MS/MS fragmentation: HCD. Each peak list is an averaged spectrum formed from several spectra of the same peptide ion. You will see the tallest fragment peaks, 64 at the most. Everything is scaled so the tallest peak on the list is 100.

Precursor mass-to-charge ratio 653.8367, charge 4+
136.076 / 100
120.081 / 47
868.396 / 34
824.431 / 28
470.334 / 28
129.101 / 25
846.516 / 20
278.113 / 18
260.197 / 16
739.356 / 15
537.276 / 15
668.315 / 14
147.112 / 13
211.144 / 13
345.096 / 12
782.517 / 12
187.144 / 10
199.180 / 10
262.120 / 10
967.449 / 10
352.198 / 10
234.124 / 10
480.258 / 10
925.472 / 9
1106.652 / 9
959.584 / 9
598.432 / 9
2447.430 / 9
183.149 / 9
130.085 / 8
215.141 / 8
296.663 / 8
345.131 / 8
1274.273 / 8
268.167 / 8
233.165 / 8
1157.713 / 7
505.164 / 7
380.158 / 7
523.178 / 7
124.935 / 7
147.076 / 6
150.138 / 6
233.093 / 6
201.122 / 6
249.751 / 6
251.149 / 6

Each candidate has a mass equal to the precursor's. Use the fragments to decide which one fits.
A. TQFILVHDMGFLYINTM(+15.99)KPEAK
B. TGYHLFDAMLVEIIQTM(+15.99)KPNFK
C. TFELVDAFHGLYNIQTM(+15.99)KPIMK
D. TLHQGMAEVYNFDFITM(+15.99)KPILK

Option D, TLHQGMAEVYNFDFITM(+15.99)KPILK. Matched b and y ions per candidate: 1 for A, 1 for B, 2 for C and 16 for D.

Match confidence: 0.99
Identified fragments: {"120.081": "F immonium", "129.101": "y1-H2O", "130.085": "y1-NH3", "136.076": "Y immonium", "147.112": "y1", "183.149": "internal-PI-CO", "187.144": "y3^2+", "211.144": "internal-PI", "215.141": "b2", "234.124": "internal-NF-CO", "251.149": "internal-LH", "260.197": "y2", "262.120": "internal-NF", "278.113": "internal-YN", "352.198": "b3", "470.334": "y4", "480.258": "b4", "537.276": "b5", "598.432": "y5", "668.315": "b6", "739.356": "b7", "782.517": "y7-CH4SO", "846.516": "y7", "868.396": "b8", "959.584": "y8", "967.449": "b9", "1106.652": "y9"}